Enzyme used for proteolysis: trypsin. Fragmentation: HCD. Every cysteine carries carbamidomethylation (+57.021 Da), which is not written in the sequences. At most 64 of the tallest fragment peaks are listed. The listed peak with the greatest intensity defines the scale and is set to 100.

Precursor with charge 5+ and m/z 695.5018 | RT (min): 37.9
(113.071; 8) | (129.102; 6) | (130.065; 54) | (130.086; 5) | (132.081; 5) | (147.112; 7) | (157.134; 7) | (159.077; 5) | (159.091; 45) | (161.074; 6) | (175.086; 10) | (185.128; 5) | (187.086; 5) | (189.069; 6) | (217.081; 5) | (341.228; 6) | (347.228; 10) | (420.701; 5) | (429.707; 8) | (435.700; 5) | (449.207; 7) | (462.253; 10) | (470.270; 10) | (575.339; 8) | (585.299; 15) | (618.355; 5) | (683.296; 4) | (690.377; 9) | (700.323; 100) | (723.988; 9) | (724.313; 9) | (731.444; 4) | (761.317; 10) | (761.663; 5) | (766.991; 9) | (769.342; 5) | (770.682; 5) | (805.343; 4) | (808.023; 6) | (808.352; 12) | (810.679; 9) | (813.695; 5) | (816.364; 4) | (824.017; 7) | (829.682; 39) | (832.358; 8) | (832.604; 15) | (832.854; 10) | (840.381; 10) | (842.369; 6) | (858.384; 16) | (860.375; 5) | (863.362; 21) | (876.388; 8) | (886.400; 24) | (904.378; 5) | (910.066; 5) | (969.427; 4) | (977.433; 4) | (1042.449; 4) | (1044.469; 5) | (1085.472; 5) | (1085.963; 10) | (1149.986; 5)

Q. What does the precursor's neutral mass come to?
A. Result 3472.473 Da; calc: (m/z − 1.00728) × 5.

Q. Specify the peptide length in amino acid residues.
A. The peptide is 29 residues long.

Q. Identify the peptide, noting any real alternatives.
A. RLAEDDWTGMESEEENKKDDEEM[Oxidation]DIDTVK
Assignment confidence: good
Runners-up: RLAEDDWTGM[Oxidation]ESEEENKKDDEEMDIDTVK [speculative]

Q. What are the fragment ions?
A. 129.10 (y(1)-H2O), 130.09 (y(1)-NH3), 147.11 (y(1)), 157.13 (internal-LA-CO), 159.08 (internal-TG), 159.09 (imm(W)), 161.07 (internal-GM-CO), 185.13 (internal-LA), 189.07 (internal-GM), 217.08 (internal-ES), 341.23 (b(3)), 347.23 (y(3)), 462.25 (y(4)), 470.27 (b(4)), 575.34 (y(5)), 585.30 (b(5)), 683.30 (b(6)-NH3), 700.32 (b(6)), 723.99 (y(18)^3), 766.99 (y(19)^3), 810.68 (y(20)^3), 829.68 (y(21)^3), 863.36 (y(22)^3), 886.40 (b(7)), 969.43 (b(8)-H2O), 977.43 (y(16)^2), 1044.47 (b(9)), 1085.47 (y(18)^2), 1149.99 (y(19)^2)

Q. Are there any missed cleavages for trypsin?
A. Number missed: 3, directly after R1, K17 and K18.

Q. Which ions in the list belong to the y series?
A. y1, y3, y4, y5, y16, y18, y19, y20, y21 and y22.

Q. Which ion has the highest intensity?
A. You are looking at b(6) at m/z 700.323, which corresponds to the first 6 residues (RLAEDD), charge 1+.